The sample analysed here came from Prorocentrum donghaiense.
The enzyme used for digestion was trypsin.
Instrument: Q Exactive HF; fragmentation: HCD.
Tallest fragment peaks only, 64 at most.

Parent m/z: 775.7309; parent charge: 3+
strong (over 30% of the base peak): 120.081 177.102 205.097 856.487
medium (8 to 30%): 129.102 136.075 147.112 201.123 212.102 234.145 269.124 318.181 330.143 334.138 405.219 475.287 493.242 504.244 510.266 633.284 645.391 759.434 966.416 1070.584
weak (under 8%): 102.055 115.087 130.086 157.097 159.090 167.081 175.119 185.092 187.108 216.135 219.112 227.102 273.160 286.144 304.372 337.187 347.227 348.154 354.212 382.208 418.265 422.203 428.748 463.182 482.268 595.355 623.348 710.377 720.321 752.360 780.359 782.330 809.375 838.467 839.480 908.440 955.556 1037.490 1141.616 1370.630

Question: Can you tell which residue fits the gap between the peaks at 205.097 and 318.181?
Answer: Gap of 113.084 observed, consistent with residue mass 113.084 for leucine or isoleucine (L/I).

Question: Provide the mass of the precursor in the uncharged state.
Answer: Neutral mass: 2324.171 Da; formula: (m/z − 1.00728) × 3.

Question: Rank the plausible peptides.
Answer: GFLSPSYGVEFADVPNGLGALSK
Probability correct: 99%

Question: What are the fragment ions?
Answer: 147.112 is y1+; 234.145 is y2+; 347.227 is y3+; 418.265 is y4+; 475.287 is y5+; 645.391 is y7+; 759.434 is y8+; 856.487 is y9+; 428.748 is y9++; 955.556 is y10+; 1070.584 is y11+; 1141.616 is y12+; 205.097 is b2+; 318.181 is b3+; 752.360 is b7+; 809.375 is b8+; 1037.490 is b10+; 1370.630 is b13+; 129.102 is y1-H2O+; 130.086 is y1-NH3+; 216.135 is y2-H2O+; 201.123 is y4-NH3++; 177.102 is a2+; 157.097 is GV internal; 167.081 is SP-H2O internal; 185.092 is SP internal; 212.102 is PN internal; 219.112 is FA internal; 269.124 is PNG internal; 330.143 is PSY-H2O internal; 334.138 is FAD internal; 348.154 is PSY internal; 382.208 is PNGL internal; 463.182 is EFAD internal; 504.244 is PSYGV internal; 510.266 is PNGLGA internal; 633.284 is PSYGVE internal; 102.055 is Imm-E; 120.081 is Imm-F; 136.075 is Imm-Y

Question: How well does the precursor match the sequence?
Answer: Calculated m/z 775.7302 implies an error of +0.9 ppm.